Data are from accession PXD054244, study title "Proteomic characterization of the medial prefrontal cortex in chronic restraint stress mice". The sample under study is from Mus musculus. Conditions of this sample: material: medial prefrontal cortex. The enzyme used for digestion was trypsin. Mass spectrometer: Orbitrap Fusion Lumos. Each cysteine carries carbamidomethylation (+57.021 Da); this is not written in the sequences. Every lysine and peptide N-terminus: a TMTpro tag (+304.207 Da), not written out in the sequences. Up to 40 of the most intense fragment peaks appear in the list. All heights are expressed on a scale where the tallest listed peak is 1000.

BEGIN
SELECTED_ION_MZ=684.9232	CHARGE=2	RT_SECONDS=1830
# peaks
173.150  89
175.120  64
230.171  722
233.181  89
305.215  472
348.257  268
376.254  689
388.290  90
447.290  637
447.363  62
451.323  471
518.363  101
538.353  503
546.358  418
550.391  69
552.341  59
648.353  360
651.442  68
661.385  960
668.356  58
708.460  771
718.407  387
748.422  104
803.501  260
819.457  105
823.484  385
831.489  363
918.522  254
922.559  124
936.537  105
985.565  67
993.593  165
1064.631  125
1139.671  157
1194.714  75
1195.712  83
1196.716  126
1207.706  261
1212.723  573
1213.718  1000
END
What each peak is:
305.22,cleaved tag
348.26,a1
376.25,b1
447.29,b2
451.32,y1
518.36,a3
538.35,y2
546.36,b3
651.44,y3
661.39,b4
708.46,y4
718.41,b5
803.50,a6
823.48,y5
831.49,b6
918.52,b7
922.56,y6
993.59,y7
Best candidate: AAVDGLSK
ID confidence: 99%
Modified residues: only the fixed ones; Elemental formula: C48[13C]14H107N11[15N]4O18; Calculated monoisotopic mass: 1367.8270 Da; Error: +3.6 ppm; Bonds covered: 7 of 7; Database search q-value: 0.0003; Observed mass: 1367.832 Da